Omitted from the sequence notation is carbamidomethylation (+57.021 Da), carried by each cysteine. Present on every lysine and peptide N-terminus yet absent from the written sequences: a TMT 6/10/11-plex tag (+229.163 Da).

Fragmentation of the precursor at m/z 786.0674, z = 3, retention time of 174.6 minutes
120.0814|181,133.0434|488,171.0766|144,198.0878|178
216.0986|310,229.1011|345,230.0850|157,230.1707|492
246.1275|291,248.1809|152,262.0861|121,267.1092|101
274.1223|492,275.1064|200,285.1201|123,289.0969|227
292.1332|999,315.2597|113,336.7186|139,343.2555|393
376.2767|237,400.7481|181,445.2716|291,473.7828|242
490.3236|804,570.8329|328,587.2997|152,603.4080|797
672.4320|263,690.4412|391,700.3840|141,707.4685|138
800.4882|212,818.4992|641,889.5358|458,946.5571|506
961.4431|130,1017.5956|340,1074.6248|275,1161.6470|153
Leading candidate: LFLSQAGAGSTCQINTSVCL
Reliability: secure
Modified residues: only the fixed ones
Molecular formula: C97[13C]4H167N26[15N]O33S2
Calculated monoisotopic mass: 2355.1766 Da
Precursor error: +1.6 ppm
Matched intensity: 72%
Cleavages seen: 11 of 19
Stretches of unproven order: T11-V18, C19-L20
Fragment annotation:
mz,ion
292.1332,y2+
343.2555,b1+
490.3236,b2+
603.4080,b3+
690.4412,b4+
818.4992,b5+
889.5358,b6+
946.5571,b7+
1017.5956,b8+
1074.6248,b9+
1161.6470,b10+
274.1223,y2-H2O+
672.4320,b4-H2O+
800.4882,b5-H2O+
315.2597,a1+
198.0878,SQ-H2O internal
216.0986,SQ internal
262.0861,TC internal
289.0969,CQ internal
120.0814,F immonium
133.0434,C(cam) immonium
230.1707,cleaved tag

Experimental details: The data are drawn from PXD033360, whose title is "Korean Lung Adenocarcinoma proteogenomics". Sample from Homo sapiens. Sample details: material: lung tissue; clinical group: never-smoker lung adenocarcinoma without EGFR or ALK alteration; extract: tryptic peptides, high-pH reversed-phase fraction, global proteome; fraction: 23. Protease for the digest: trypsin. Acquisition: HCD on Q Exactive.